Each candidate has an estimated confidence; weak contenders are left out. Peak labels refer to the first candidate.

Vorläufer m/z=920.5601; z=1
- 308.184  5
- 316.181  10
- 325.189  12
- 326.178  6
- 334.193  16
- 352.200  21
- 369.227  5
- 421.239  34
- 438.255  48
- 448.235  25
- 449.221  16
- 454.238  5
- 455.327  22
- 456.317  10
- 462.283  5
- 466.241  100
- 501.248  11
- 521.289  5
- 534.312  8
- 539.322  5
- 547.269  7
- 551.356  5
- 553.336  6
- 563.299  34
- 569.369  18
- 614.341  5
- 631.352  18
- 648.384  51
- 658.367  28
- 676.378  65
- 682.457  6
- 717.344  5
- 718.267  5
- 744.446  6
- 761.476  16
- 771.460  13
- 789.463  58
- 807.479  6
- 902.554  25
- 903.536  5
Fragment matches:
466.241 → b4
676.378 → b6
789.463 → b7
648.384 → a6
438.255 → a4
563.299 → b5
658.367 → b6-H2O
448.235 → b4-H2O
902.554 → p-H2O
455.327 → y4
352.200 → b3
569.369 → y5
449.221 → b4-NH3
761.476 → a7
771.460 → b7-H2O
325.189 → internal INP
682.457 → y6
903.536 → p-NH3
Match: HTINPILL
Confidence in the match: firm
Formula: C43H73N11O11
Explained intensity: 75%
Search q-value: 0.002
Organism: Homo sapiens
Precursor neutral mass: 919.553 Da
Stretches of unproven order: H1-T2

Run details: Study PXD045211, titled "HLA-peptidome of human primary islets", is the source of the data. Taxonomy: Homo sapiens. Protease digestion: not performed. The mass spectrometer was timsTOF SCP.